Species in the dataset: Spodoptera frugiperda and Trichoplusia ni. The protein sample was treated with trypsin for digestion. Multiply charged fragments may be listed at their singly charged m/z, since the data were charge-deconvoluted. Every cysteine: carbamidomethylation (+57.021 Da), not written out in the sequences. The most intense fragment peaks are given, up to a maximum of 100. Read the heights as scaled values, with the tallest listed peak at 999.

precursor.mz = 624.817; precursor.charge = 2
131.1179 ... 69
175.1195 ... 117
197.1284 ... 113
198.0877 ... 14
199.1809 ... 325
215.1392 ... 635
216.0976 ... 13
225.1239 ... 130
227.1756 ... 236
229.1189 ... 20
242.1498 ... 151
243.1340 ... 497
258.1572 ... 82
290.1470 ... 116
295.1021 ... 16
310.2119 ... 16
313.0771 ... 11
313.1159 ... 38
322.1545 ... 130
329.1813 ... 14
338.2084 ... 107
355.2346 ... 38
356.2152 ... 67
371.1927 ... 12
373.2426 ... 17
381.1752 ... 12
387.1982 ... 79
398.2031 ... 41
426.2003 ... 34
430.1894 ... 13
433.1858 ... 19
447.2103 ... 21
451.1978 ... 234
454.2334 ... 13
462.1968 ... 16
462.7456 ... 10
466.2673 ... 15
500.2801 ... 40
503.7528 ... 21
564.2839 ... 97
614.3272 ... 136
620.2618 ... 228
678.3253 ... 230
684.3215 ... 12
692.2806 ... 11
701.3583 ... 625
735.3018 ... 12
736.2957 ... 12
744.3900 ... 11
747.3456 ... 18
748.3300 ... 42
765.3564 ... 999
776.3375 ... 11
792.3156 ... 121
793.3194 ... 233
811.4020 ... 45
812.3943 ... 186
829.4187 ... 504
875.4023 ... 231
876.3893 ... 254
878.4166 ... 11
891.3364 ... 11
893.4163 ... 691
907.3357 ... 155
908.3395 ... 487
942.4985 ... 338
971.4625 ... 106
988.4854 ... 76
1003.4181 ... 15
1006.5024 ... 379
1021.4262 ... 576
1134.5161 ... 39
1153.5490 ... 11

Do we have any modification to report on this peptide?
Reportable modification: yes; oxidation on M9.

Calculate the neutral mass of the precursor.
That works out to 1247.619 Da: (m/z − 1.00728) × 2.

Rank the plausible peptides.
1. ELLQSNIEM(ox)R	near certain

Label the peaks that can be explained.
175.1195 is y1; 198.0877 is QS-H2O internal; 199.1809 is LL-CO internal; 215.1392 is a2; 216.0976 is QS internal; 225.1239 is b2-H2O; 227.1756 is LL internal; 242.1498 is LQ internal; 243.1340 is b2; 258.1572 is y2-CH4SO; 322.1545 is y2; 329.1813 is LQS internal; 338.2084 is b3-H2O; 355.2346 is LLQ internal; 356.2152 is b3; 387.1982 is y3-CH4SO; 433.1858 is y3-H2O; 447.2103 is y7(2+); 451.1978 is y3; 466.2673 is b4-H2O; 500.2801 is y4-CH4SO; 503.7528 is y8(2+); 564.2839 is y4; 614.3272 is y5-CH4SO; 678.3253 is y5; 701.3583 is y6-CH4SO; 747.3456 is y6-H2O; 748.3300 is y6-NH3; 765.3564 is y6; 829.4187 is y7-CH4SO; 875.4023 is y7-H2O; 876.3893 is y7-NH3; 893.4163 is y7; 942.4985 is y8-CH4SO; 988.4854 is y8-H2O; 1006.5024 is y8

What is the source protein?
UPF0184 protein AAEL002161 (LOC113501569, A0A7E5WDR7, Trichoplusia ni), residues 68 to 77.

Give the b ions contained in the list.
b2 and b3.